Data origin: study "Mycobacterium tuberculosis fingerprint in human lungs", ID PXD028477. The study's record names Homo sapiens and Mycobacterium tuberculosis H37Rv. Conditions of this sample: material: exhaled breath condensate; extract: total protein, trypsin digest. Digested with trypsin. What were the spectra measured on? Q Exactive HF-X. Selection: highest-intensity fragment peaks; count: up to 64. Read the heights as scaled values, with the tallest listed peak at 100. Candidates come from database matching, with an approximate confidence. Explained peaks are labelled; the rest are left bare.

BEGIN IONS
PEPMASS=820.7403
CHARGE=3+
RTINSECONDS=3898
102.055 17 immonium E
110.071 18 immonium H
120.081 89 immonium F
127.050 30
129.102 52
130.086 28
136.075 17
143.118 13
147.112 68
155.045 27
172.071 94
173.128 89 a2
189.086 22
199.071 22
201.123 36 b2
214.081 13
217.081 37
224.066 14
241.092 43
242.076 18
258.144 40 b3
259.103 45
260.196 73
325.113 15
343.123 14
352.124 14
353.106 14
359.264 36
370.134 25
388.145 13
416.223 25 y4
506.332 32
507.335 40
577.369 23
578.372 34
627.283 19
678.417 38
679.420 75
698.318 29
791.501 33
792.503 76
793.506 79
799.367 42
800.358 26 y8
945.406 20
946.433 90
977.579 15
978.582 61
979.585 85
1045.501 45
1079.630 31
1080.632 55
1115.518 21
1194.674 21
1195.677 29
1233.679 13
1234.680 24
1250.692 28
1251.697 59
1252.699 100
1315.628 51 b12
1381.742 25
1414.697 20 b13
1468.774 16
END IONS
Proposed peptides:
- SLGISPFHEFAEVVFTAN[-17.0265]DSGPR 0.35
Observed mass: 2459.199 Da